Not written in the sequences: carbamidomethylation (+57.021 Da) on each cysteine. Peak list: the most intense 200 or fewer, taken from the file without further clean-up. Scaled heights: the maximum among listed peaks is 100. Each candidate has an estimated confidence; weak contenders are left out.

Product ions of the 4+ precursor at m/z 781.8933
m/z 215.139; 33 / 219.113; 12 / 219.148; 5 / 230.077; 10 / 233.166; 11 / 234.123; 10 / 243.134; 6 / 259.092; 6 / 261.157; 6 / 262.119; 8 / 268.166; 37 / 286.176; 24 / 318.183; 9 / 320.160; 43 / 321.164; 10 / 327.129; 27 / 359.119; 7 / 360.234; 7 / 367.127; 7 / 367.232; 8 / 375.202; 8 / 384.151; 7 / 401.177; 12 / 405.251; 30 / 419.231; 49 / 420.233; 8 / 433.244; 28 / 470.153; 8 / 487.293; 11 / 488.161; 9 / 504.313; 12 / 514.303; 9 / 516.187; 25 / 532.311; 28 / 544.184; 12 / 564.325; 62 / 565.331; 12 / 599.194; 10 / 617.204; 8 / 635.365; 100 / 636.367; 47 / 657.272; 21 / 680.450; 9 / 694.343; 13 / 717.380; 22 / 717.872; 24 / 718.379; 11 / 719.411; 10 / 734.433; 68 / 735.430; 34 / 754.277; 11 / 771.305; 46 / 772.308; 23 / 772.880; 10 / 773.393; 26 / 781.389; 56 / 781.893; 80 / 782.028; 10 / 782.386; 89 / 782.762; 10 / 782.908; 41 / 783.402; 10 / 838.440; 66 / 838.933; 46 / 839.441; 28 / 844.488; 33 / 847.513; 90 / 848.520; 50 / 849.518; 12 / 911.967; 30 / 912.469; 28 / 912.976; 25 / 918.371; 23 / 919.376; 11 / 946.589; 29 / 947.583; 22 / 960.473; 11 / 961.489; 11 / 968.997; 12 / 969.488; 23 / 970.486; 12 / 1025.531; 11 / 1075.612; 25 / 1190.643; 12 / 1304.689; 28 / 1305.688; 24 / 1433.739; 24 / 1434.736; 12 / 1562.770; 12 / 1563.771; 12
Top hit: ITAFVPNDGCLNFIEENDEVLVAGFGRK (confidence 99%)
PTMs: only the fixed ones
Molecular formula: C139H214N36O44S
Mass error: +3.4 ppm
Intensity explained: 67%
Backbone bonds with an ion: 19 of 27
Taxon: Homo sapiens
Measured neutral mass: 3123.544 Da
Stretches of unproven order: I1-T2, P6-C10, G24-F25, G26-K28
Peak identities:
  360.234 y3
  564.325 y5
  635.365 y6
  318.183 y6^2
  734.433 y7
  847.513 y8
  946.589 y9
  1075.612 y10
  1190.643 y11
  1304.689 y12
  1433.739 y13
  717.380 y13^2
  838.440 y15^2
  911.967 y16^2
  968.997 y17^2
  1025.531 y18^2
  215.139 b2
  286.176 b3
  433.244 b4
  532.311 b5
  1562.770 b14
  772.880 y14-H2O^2
  773.393 y14-NH3^2
  960.473 y17-NH3^2
  268.166 b3-H2O
  514.303 b5-H2O
  405.251 a4
  781.893 p^4
  219.113 internal-AF
  230.077 internal-ND
  233.166 internal-FI-CO
  234.123 internal-NF-CO
  243.134 internal-IE
  259.092 internal-EE
  261.157 internal-FI
  262.119 internal-NF
  320.160 internal-TAF
  327.129 internal-PND
  359.119 internal-END
  375.202 internal-LNF
  384.151 internal-PNDG
  419.231 internal-TAFV
  488.161 internal-EEND
  544.184 internal-PNDGC
  321.164 internal-TAF M+1
  420.233 internal-TAFV M+1
  565.331 y5 M+1
  636.367 y6 M+1
  735.430 y7 M+1
  848.520 y8 M+1
  849.518 y8 M+2
  912.469 y16^2 M+1
  912.976 y16^2 M+2
  1305.688 y12 M+1
  1434.736 y13 M+1
  1563.771 b14 M+1

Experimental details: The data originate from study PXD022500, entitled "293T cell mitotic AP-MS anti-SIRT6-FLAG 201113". Species of origin: Homo sapiens. Protein cleavage by trypsin. The measurements used Q Exactive HF as the mass spectrometer and HCD for fragmentation.